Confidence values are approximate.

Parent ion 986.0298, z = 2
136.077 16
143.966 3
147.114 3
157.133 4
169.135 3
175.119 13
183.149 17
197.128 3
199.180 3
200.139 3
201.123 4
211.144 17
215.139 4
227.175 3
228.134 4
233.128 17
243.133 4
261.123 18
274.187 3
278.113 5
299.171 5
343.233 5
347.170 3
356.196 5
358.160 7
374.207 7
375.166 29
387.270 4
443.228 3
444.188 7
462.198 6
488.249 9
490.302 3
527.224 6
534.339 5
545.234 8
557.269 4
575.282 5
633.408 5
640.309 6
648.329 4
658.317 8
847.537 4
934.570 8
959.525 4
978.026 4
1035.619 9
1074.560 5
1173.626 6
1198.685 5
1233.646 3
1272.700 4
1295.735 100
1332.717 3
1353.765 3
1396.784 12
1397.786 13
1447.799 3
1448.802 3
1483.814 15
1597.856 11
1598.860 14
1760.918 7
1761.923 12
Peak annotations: 175.119 (y1) | 274.187 (y2) | 387.270 (y3) | 534.339 (y4) | 633.408 (y5) | 847.537 (y7) | 934.570 (y8) | 1035.619 (y9) | 1198.685 (y10) | 1295.735 (y11) | 1396.784 (y12) | 1483.814 (y13) | 1597.856 (y14) | 1760.918 (y15) | 211.144 (b2) | 374.207 (b3) | 488.249 (b4) | 575.282 (b5) | 356.196 (b3-18) | 557.269 (b5-18) | 658.317 (b6-18) | 183.149 (a2) | 197.128 (TI-18 internal) | 215.139 (TI internal) | 233.128 (PY-28 internal) | 261.123 (PY internal) | 278.113 (YN internal) | 375.166 (PYN internal) | 462.198 (PYNS internal) | 136.077 (imm Y) | 1397.786 (y12 isotope) | 1598.860 (y14 isotope) | 1761.923 (y15 isotope)
Top hit: LPYNSTPYTSTIVFLVR (confidence 0.99)
Modifications: none
Chemical formula: C93H143N21O26
Monoisotopic mass: 1970.0513 Da
Error: -3.2 ppm
Cleavages seen: 14 of 16
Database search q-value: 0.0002
Taxon: Acetivibrio thermocellus
Residues the ladder does not order: L1-P2, T11-I12

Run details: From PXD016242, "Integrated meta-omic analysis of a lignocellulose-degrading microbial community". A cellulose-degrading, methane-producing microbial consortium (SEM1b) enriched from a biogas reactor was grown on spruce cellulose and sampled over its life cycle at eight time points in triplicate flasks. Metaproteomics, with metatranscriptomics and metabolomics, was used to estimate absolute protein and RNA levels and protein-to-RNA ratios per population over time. Sample conditions: organism: SEM1b microbial consortium (Ruminiclostridium thermocellum, Coprothermobacter proteolyticus, Methanothermobacter thermautotrophicus and others); material: cells from culture; medium: spruce cellulose medium; time: 18 h. Protein digestion was performed with trypsin. MS2 spectra: HCD, acquired on Q Exactive.